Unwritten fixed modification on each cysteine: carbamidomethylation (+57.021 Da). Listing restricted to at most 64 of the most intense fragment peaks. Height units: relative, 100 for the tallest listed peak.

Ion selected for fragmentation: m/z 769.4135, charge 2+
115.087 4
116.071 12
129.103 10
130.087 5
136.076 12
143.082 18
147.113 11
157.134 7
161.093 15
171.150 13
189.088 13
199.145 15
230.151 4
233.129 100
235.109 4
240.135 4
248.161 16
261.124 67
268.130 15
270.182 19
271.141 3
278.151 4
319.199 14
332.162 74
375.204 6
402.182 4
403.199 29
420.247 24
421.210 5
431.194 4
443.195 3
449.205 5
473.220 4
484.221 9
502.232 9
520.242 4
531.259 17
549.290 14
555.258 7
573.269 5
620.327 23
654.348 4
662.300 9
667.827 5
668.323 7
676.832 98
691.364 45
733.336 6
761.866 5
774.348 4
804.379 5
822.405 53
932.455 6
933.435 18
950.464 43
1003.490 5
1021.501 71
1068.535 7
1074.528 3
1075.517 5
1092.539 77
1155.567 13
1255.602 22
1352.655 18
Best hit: VVAISGSGNVATYTAK
Probability: 0.85
Modifications: none; Elemental formula: C67H112N18O23; Theoretical neutral mass: 1536.8148 Da; Precursor error: -1.5 ppm; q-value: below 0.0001; Measured neutral mass: 1536.812 Da
Fragment ions:
ion	m/z
y1-H2O	129.103
y1-NH3	130.087
imm. Y	136.076
y1	147.113
a2	171.150
b2	199.145
b3	270.182
y3	319.199
y6	654.348
y11	1068.535
y12	1155.567

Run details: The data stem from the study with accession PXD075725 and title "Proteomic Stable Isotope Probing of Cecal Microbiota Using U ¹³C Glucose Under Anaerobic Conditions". The sample: organism: mouse cecal microbiota; treatment: 100% U-13C glucose labelling; medium: deoxygenated M9 medium with 0.3 g/L sodium thioglycolate; setting: anaerobic incubation. Protein cleavage by trypsin. Instrument: Orbitrap Fusion Lumos, HCD.